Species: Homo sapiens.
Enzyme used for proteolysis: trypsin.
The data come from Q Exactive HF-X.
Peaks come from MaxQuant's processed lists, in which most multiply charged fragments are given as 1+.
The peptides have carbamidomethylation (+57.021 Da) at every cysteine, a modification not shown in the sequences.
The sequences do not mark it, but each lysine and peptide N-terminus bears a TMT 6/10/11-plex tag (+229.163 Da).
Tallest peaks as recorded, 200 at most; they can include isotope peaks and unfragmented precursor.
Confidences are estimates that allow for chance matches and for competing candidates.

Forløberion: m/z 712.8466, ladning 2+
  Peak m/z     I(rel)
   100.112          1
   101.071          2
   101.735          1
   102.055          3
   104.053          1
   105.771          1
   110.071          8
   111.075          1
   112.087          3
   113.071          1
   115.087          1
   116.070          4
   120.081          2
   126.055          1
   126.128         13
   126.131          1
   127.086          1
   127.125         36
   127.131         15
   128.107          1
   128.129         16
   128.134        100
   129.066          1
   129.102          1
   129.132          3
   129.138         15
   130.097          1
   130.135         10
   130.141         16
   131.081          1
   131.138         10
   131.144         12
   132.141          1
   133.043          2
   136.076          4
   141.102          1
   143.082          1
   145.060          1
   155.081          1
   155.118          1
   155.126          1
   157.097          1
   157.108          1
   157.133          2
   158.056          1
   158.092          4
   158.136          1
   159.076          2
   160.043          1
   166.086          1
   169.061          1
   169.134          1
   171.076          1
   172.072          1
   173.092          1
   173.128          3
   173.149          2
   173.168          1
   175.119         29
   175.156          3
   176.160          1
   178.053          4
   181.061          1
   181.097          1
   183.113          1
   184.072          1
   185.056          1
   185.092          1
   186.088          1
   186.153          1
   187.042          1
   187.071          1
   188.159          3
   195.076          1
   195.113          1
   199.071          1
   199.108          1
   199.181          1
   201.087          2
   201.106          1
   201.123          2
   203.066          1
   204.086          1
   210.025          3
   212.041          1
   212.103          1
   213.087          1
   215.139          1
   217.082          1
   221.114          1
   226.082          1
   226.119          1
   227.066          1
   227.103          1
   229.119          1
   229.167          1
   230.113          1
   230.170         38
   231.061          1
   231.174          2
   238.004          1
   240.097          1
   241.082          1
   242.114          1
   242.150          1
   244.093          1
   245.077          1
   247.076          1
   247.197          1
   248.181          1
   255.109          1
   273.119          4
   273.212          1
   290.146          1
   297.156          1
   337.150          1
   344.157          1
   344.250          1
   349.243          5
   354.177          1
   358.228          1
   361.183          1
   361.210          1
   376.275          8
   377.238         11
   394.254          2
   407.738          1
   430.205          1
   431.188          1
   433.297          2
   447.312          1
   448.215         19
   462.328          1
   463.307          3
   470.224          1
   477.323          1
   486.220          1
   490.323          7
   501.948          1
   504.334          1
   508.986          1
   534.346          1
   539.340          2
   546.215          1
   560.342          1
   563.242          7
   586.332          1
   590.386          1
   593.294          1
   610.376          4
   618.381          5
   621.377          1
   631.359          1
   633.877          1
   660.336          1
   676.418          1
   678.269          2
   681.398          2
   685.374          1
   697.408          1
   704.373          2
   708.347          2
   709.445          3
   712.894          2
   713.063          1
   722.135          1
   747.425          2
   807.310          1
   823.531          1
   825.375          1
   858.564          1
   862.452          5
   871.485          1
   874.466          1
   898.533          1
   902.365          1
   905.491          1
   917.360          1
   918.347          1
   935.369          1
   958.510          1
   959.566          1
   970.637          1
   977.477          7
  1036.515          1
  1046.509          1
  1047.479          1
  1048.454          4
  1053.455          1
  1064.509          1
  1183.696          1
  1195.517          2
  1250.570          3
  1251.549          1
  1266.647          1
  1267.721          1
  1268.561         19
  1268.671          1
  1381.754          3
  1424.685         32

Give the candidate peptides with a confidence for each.
FLQEDDSADR
How sure: very strong

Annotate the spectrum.
101.071,imm Q
102.055,imm E
112.087,imm R-NH3
120.081,imm F
126.128,reporter ion
126.131,reporter ion
127.125,reporter ion
127.131,reporter ion
128.129,reporter ion
128.134,reporter ion
129.132,reporter ion
129.138,reporter ion
130.135,reporter ion
130.141,reporter ion
131.138,reporter ion
131.144,reporter ion
132.141,reporter ion M+1
157.108,y1-H2O
158.092,y1-NH3
175.119,y1
230.170,intact tag
231.174,intact tag M+1
273.119,y2-NH3
290.146,y2
344.157,y3-NH3
349.243,a1
361.183,y3
377.238,b1
430.205,y4-H2O
431.188,y4-NH3
448.215,y4
462.328,a2
486.220,internal LQED
490.323,b2
546.215,y5-NH3
563.242,y5
590.386,a3
618.381,b3
678.269,y6
747.425,b4
807.310,y7
862.452,b5
917.360,y8-H2O
918.347,y8-NH3
935.369,y8
977.477,b6
1036.515,a7
1047.479,b7-NH3
1048.454,y9
1064.509,b7
1250.570,b9
1424.685,precursor

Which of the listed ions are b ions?
b1, b2, b3, b4, b5, b6, b7 and b9.